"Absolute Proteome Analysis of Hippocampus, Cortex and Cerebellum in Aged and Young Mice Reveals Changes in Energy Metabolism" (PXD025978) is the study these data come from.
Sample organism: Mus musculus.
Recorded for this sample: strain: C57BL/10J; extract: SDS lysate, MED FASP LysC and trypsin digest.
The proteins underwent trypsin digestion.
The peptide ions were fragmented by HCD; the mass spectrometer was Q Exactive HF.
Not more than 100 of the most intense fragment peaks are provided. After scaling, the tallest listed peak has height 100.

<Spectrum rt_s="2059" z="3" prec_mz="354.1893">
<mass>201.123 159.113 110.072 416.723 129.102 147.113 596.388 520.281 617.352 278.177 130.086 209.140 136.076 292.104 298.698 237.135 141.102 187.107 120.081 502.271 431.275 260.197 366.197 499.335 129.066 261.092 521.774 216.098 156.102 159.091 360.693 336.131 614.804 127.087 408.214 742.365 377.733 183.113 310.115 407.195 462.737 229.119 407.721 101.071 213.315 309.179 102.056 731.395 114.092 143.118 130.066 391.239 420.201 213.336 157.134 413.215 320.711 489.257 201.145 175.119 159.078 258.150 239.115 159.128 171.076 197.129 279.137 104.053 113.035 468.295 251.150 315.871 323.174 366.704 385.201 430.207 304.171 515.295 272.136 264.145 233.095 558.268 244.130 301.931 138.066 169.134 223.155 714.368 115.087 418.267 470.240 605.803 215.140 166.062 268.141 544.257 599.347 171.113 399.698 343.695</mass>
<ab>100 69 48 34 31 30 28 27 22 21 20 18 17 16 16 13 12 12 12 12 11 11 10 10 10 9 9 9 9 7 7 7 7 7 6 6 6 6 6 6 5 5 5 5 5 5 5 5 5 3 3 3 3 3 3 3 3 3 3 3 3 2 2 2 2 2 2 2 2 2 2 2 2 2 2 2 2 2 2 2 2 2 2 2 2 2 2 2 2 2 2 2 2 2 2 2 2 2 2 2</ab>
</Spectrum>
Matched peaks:
147.113 y1
431.275 y3
617.352 y4
309.179 y4^2+
731.395 y5
366.197 y5^2+
416.723 y6^2+
229.119 b2
129.102 y1-H2O
130.086 y1-NH3
714.368 y5-NH3
407.721 y6-H2O^2+
408.214 y6-NH3^2+
201.123 a2
101.071 imm(Q)
159.091 imm(W)
Assignment: DITNWQRK
Confidence: 99%
Calculated mass: 1059.5461 Da
Intensity explained: 34%
Backbone bonds with an ion: 5 of 7
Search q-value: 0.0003
Species: Mus musculus
Precursor neutral mass: 1059.546 Da